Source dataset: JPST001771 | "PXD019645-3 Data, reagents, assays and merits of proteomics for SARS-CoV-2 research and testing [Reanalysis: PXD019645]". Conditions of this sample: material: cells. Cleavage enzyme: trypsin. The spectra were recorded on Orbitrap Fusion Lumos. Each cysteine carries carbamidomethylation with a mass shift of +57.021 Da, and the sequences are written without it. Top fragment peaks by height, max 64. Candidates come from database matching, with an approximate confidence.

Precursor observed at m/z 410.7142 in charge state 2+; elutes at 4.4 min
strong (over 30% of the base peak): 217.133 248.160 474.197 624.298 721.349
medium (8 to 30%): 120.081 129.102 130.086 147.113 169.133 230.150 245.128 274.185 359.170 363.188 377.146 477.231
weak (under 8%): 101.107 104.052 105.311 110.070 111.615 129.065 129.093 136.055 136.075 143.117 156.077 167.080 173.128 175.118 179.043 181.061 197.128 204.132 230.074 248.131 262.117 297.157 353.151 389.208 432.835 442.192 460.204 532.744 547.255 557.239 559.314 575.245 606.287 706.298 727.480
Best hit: VPFNDTK - firm
Modifications: none | Formula: C37H57N9O12 | Precursor mass error: +1.4 ppm | Matched intensity: 83% | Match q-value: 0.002 | Precursor neutral mass: 819.414 Da | Order not fixed by the main ion series: none
Interpreted peaks: {"721.349": "y6", "248.160": "y2", "624.298": "y5", "474.197": "internal PFND", "217.133": "internal PF-28", "477.231": "y4", "129.102": "y1-18", "245.128": "internal PF", "147.113": "y1", "359.170": "internal PFN", "120.081": "F immonium", "230.150": "y2-18", "169.133": "a2", "363.188": "y3", "130.086": "y1-17", "377.146": "internal FND", "460.204": "y4-17", "197.128": "b2", "606.287": "y5-18", "575.245": "internal PFNDT", "262.117": "internal FN", "101.107": "K immonium"}